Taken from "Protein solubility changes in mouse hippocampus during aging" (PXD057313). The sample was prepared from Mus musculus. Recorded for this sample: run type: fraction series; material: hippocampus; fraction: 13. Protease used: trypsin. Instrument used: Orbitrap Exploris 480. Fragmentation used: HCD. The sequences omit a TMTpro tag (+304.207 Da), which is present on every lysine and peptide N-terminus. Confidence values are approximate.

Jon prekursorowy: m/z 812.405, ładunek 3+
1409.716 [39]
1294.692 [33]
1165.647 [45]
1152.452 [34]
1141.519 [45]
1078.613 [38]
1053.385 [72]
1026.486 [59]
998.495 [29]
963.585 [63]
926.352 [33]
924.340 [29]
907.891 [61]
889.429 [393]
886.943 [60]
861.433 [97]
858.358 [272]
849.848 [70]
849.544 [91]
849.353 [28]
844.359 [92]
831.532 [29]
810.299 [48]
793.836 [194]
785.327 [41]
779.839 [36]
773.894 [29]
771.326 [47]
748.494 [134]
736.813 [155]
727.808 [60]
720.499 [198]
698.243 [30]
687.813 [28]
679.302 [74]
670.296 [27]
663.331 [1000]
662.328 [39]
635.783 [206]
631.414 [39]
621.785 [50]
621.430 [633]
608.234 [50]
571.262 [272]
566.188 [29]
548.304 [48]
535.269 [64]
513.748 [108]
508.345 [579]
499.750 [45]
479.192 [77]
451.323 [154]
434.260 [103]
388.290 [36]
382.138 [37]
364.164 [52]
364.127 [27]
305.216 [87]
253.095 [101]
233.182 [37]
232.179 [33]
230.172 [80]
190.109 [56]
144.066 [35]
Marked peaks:
* 451.32 = y1 +K
* 508.35 = y2 +G
* 621.43 = y3 +L
* 720.50 = y4 +V
* 849.54 = y5 +E
* 963.59 = y6 +N
* 1078.61 = y7 +D
* 1165.65 = y8 +S
* 1294.69 = y9 +E
* 1409.72 = y10 +D
* 773.89 = y11++ +H
* 886.94 = y13++ +PE
* 434.26 = b1 +E
* 548.30 = b2 +N
* 663.33 = b3 +D
* 889.43 = b5 +PE
* 1026.49 = b6 +H
* 513.75 = b6++
* 1141.52 = b7 +D
* 571.26 = b7++
* 635.78 = b8++ +E
* 679.30 = b9++ +S
* 736.81 = b10++ +D
* 793.84 = b11++ +N
* 858.36 = b12++ +E
* 907.89 = b13++ +V
* 831.53 = y5-H2O
* 670.30 = b9-H2O++
* 727.81 = b10-H2O++
* 785.33 = b11-NH3++
* 849.35 = b12-H2O++
* 849.85 = b12-NH3++
* 861.43 = a5
* 998.50 = a6
* 253.10 = internal-HD
* 364.13 = internal-EHD-H2O
* 364.16 = internal-PEH
* 382.14 = internal-EHD
* 479.19 = internal-DPEH
* 608.23 = internal-PEHDE
* 305.22 = intact tag
Candidates:
* ENDPEHDESDNEVLGK [99%]
Molecular formula: C89[13C]14H161N23[15N]4O40; Calculated mass: 2434.1745 Da; Share of listed intensity explained: 84%; Bond coverage: 14 of 15; Source protein: Oxysterol-binding protein-related protein 8 (Osbpl8, B9EJ86); Location: 334-349; Neutral mass: 2434.193 Da